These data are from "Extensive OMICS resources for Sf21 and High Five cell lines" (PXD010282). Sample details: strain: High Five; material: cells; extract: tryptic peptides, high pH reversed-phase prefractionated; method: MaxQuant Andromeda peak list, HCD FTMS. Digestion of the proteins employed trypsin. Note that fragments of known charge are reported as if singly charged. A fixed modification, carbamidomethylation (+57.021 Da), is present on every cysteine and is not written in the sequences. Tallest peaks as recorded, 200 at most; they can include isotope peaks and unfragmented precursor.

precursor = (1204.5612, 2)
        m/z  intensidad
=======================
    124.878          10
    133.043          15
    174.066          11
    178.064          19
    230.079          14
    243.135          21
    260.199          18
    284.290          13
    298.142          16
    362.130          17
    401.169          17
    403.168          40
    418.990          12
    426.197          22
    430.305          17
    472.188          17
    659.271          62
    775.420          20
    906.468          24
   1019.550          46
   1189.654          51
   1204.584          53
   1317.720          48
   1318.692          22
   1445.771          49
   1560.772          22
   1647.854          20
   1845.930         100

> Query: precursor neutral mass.
From (m/z − 1.00728) × 2 we get 2407.108 Da.

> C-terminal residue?
That is lysine (K).

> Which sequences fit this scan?
1. LECCPTSDGAGAAVLMSEEAVIK, probability 99%

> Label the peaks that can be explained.
y2: 260.20
y4: 430.31
y7: 775.42
y8: 906.47
y9: 1019.55
y11: 1189.65
y13: 1317.72
y15: 1445.77
y17: 1647.85
y19: 1845.93
b2: 243.14
b3: 403.17
PTSD internal: 401.17
immonium C(cam): 133.04

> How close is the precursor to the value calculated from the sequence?
Calculation gives m/z 1204.5607, hence an error of +0.4 ppm.

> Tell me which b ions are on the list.
b2 and b3.

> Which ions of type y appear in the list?
y2, y4, y7, y8, y9, y11, y13, y15, y17 and y19.